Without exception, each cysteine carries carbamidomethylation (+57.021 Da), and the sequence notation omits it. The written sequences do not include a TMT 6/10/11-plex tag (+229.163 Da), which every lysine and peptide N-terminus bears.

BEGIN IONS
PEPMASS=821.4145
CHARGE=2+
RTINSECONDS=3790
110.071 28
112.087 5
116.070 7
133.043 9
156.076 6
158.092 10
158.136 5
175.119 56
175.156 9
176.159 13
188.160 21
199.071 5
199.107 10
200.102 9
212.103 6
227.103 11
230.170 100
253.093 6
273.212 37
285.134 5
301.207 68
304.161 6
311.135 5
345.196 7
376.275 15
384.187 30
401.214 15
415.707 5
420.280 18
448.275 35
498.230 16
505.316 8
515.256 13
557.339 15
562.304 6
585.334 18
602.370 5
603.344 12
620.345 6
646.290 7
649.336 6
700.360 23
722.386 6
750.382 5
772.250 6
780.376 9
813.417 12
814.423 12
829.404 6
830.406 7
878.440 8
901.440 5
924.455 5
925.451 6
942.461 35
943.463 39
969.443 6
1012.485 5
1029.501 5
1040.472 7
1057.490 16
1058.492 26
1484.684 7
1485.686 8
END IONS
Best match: AFHN(deam)EAQVNPER
Confidence: high
Mods: deamidation on N4
Precursor mass error: +2.1 ppm
Bonds covered: 9 of 11
Protein match: T-complex protein 1 subunit alpha (TCP1, P17987)
Residues: 469-480
Species: Homo sapiens
Neutral mass: 1640.814 Da
Residues the ladder does not order: A6-V8
Annotation: 110.07: immonium H; 112.09: immonium R-NH3; 158.09: y1-NH3; 175.12: y1; 199.11: int(PE-CO); 200.10: int(AQ); 212.10: int(NP); 227.10: int(PE); 230.17: whole tag; 253.09: int(HN(deam)); 273.21: a1; 285.13: int(FH); 301.21: b1; 304.16: y2; 384.19: y3-NH3; 401.21: y3; 420.28: a2; 448.28: b2; 498.23: y4-NH3; 515.26: y4; 557.34: a3; 585.33: b3; 700.36: b4; 813.42: y7; 814.42: y7 isotope; 829.40: b5; 830.41: b5 isotope; 924.46: y8-H2O; 925.45: y8-H2O isotope; 942.46: y8; 943.46: y8 isotope; 1040.47: y9-NH3; 1057.49: y9

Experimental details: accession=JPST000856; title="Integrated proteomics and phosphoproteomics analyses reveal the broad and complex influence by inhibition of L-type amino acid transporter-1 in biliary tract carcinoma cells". In terms of species, the sample is from Homo sapiens. Sample details: strain: KKU-213; material: biliary tract cancer cells; extract: whole proteome. Protease used: trypsin. For these measurements the instrument was Q Exactive.